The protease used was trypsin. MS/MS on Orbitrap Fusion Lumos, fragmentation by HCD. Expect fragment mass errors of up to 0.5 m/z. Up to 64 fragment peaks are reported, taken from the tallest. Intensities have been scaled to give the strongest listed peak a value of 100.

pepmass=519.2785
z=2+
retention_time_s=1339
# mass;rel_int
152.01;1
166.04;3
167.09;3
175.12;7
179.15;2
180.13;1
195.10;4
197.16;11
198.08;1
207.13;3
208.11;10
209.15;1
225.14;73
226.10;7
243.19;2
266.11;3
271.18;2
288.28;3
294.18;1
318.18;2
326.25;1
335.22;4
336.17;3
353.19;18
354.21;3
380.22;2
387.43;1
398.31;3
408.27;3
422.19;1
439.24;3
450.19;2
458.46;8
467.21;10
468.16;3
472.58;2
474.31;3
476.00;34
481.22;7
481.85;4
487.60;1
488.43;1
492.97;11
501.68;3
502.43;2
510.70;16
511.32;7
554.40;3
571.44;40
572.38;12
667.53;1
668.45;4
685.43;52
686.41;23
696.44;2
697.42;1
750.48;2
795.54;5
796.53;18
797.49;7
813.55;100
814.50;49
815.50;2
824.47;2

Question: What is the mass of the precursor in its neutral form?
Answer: Multiplying (m/z − 1.00728) by 2 gives a neutral mass of 1036.542 Da.

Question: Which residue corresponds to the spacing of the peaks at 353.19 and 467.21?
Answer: Between the peaks lies a gap of 114.02, matching asparagine (N), for which the residue mass is 114.04.

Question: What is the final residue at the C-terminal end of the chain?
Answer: R = arginine.

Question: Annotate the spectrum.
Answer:
175.12: y1+
288.28: y2+
474.31: y4+
571.44: y5+
685.43: y6+
813.55: y7+
476.00: y8++
225.14: b2+
353.19: b3+
467.21: b4+
750.48: b7+
554.40: y5-NH3+
668.45: y6-NH3+
795.54: y7-H2O+
796.53: y7-NH3+
207.13: b2-H2O+
208.11: b2-NH3+
335.22: b3-H2O+
197.16: a2+
439.24: a4+
354.21: b3+ iso1
468.16: b4+ iso1
572.38: y5+ iso1
686.41: y6+ iso1
797.49: y7-NH3+ iso1
814.50: y7+ iso1

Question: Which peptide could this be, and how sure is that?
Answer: SHQNPSVIR - very strong